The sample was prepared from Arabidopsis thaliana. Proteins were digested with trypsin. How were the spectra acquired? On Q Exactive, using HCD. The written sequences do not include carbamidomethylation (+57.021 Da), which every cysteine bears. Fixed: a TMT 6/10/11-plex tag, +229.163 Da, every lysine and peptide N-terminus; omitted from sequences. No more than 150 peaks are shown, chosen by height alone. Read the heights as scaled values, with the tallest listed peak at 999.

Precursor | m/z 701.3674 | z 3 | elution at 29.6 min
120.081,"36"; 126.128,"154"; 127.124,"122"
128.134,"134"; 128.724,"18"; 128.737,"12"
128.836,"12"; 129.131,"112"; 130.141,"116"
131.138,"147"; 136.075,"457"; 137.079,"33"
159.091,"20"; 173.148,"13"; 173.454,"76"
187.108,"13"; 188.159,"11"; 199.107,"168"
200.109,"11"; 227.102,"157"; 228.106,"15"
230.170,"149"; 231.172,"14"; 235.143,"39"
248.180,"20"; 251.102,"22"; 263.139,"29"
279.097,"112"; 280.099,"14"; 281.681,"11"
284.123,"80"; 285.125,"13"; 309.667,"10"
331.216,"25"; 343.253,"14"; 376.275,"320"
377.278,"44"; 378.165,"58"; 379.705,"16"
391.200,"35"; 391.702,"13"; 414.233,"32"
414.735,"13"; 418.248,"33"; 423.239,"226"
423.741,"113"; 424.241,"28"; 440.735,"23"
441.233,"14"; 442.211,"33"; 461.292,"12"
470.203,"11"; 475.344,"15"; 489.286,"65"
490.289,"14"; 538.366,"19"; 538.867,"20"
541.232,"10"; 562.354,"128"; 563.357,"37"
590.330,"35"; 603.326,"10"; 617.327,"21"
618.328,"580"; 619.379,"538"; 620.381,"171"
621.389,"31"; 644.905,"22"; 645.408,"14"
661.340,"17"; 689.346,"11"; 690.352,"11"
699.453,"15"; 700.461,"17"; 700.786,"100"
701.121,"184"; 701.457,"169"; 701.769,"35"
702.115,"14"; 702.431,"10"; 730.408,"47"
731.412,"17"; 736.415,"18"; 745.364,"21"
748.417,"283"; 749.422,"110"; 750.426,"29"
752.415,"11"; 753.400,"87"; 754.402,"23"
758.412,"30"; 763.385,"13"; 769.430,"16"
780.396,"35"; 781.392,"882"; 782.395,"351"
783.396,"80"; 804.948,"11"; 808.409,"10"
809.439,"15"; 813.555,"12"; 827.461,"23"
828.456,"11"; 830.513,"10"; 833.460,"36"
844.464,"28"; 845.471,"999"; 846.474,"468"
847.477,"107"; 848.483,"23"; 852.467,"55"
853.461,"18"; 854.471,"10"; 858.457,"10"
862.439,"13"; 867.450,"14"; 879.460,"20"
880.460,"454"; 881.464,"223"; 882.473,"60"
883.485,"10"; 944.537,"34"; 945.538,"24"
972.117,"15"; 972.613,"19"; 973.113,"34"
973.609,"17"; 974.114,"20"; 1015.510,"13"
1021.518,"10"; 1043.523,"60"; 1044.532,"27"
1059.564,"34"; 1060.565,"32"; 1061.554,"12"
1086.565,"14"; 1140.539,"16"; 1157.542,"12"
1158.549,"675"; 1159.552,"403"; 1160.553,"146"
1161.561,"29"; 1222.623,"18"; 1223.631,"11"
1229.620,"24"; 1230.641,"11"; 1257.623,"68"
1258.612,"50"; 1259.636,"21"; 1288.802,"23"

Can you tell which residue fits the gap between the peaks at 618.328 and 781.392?
A difference of 163.064 is observed; it matches tyrosine (Y), residue mass 163.063.

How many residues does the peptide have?
It has 14 residues.

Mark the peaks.
376.275: y1
562.354: y2
281.681: y2^2
619.379: y3
748.417: y4
845.471: y5
423.239: y5^2
944.537: y6
1059.564: y7
1222.623: y8
331.216: b1
418.248: b2
489.286: b3
618.328: b4
781.392: b5
880.460: b6
1043.523: b7
1158.549: b8
1257.623: b9
730.408: y4-H2O
827.461: y5-H2O
414.233: y5-H2O^2
763.385: b5-H2O
1140.539: b8-H2O
461.292: a3
590.330: a4
753.400: a5
852.467: a6
1229.620: a9
199.107: internal PE-CO
227.102: internal PE
235.143: internal YV-CO
251.102: internal YD-CO
263.139: internal YV
279.097: internal YD
284.123: internal PEG
378.165: internal VYD
470.203: internal PEGW
541.232: internal YVYD
136.075: imm Y
159.091: imm W
230.170: intact tag
126.128: tag reporter
127.124: tag reporter
128.134: tag reporter
129.131: tag reporter
130.141: tag reporter
131.138: tag reporter
137.079: imm Y+i
200.109: internal PE-CO+i
228.106: internal PE+i
231.172: intact tag+i
280.099: internal YD+i
285.125: internal PEG+i
377.278: y1+i
414.735: y5-H2O^2+i
423.741: y5^2+i
424.241: y5^2+2i
490.289: b3+i
563.357: y2+i
620.381: y3+i
621.389: y3+2i
731.412: y4-H2O+i
749.422: y4+i
750.426: y4+2i
754.402: a5+i
782.395: b5+i
783.396: b5+2i
846.474: y5+i
847.477: y5+2i
848.483: y5+3i
881.464: b6+i
882.473: b6+2i
945.538: y6+i
1044.532: b7+i
1060.565: y7+i
1159.552: b8+i
1160.553: b8+2i
1161.561: b8+3i
1223.631: y8+i

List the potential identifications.
TSAEYVYDVPEGWK
Certainty: 99%